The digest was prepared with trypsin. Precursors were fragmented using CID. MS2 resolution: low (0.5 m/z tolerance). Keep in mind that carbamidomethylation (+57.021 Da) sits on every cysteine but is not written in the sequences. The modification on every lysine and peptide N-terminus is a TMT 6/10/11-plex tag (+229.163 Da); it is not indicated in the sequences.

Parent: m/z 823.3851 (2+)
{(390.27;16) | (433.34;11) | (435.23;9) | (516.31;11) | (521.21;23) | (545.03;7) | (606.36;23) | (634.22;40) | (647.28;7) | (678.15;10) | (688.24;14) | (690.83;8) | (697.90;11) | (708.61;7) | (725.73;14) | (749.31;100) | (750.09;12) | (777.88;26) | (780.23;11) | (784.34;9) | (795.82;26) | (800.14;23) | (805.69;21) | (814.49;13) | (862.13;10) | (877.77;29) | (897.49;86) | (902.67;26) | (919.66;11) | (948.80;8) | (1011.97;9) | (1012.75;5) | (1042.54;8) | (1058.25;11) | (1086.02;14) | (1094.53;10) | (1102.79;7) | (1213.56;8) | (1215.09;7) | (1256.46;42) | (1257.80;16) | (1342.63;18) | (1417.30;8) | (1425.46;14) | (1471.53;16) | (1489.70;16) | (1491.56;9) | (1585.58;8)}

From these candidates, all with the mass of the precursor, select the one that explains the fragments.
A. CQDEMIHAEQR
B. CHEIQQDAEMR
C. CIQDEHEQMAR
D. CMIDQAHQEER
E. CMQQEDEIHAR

Result: D, CMIDQAHQEER. How many b and y ions does each candidate match? 3 for A, 8 for B, 5 for C, 14 for D and 5 for E.

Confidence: 0.99
Labelled peaks: 749.31: b4; 897.49: y7; 1256.46: y10; 634.22: b3; 521.21: b2; 606.36: a3; 1342.63: b9; 1471.53: b10; 390.27: b1; 814.49: precursor-H2O 2+; 433.34: y3; 1213.56: b8